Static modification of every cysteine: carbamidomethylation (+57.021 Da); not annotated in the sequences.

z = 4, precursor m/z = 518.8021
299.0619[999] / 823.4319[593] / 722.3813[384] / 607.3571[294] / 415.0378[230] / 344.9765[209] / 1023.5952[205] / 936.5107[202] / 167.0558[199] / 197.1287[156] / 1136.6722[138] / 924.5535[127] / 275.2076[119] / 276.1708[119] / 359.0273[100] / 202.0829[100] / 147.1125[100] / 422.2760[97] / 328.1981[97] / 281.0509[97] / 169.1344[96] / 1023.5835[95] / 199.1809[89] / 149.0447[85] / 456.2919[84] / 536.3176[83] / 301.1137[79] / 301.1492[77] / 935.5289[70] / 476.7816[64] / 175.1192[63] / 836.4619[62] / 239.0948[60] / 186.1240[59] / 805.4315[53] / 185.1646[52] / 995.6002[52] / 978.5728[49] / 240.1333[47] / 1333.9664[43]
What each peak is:
147.1125: y1
275.2076: y2
422.2760: y3
536.3176: y4
607.3571: y5
722.3813: y6
823.4319: y7
936.5107: y8
328.1981: b3
456.2919: b4
476.7816: b9²⁺
1023.5952: b10
1136.6722: b11
836.4619: b8-NH3
935.5289: b9-NH3
995.6002: a10
169.1344: internal PV-CO
197.1287: internal PV
202.0829: internal SN
276.1708: internal FK
301.1137: internal DAN
301.1492: internal VSN
ID: KAQKPVSNVALLTDANFKK (confident, 99%)
Mods: none
Elemental formula: C93H158N26O27
Precursor error: +0.2 ppm
Residues the ladder does not order: K1-Q3, P5-V9

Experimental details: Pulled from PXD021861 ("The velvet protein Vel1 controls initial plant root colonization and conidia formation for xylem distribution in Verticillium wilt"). This one is from Verticillium dahliae JR2. Recorded for this sample: strain: JR2; material: mycelium; medium: potato dextrose medium; time: 72 h growth; extract: GFP-Trap affinity pull-down. Proteins were digested with trypsin. Spectrometer: Q Exactive HF. Fragment peaks have been charge-reduced to 1+ wherever their charge could be determined.